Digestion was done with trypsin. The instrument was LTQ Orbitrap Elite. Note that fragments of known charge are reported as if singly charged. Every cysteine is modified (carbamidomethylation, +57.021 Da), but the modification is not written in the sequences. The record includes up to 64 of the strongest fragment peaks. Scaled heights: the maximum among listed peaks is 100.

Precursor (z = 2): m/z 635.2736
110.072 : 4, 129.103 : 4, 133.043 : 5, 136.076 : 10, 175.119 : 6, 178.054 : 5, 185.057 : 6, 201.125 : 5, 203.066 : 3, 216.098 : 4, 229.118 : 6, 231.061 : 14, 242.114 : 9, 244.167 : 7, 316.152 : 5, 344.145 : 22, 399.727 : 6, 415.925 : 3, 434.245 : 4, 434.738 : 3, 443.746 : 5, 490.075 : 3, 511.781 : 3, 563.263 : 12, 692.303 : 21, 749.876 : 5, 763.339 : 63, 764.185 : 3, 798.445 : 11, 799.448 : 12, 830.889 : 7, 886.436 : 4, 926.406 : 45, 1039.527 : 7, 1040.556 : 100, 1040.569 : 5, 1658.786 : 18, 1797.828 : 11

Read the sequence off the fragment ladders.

The neutral mass of the precursor (m/z 635.2736, 2+) is 1268.533 Da.

y ladder as read from the C-terminus, with water plus a proton (19.018) as the base:
y1 175.119: +156.101 = R
y 563.263: +388.144 = an open gap
y 692.303: +129.040 = E
y 763.339: +71.036 = A
y 926.406: +163.067 = Y
Interval from the last y ion to the full peptide (MH+): 343.13 = an open gap

With a proton (1.007) as the starting point, the b ladder from the N-terminus reads:
b2 231.061: +230.054 = a gap consistent with D + D
b3 344.145: +113.084 = L/I

Together the steps give {230.054}LYAE{388.144}R, with each open stretch written as its mass. Any L could be I.

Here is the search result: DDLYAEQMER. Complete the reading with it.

230.054 Da is DD, whose residues add up to 230.054.
388.144 Da is QME, whose residues add up to 388.142.
Total: 1268.534 Da calculated, 1268.533 Da from the precursor.

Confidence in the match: 99%
Peak annotations:
175.119 y(1)
563.263 y(4)
692.303 y(5)
763.339 y(6)
926.406 y(7)
231.061 b(2)
344.145 b(3)
203.066 a(2)
316.152 a(3)
201.125 DL-CO internal
229.118 DL internal
136.076 immonium Y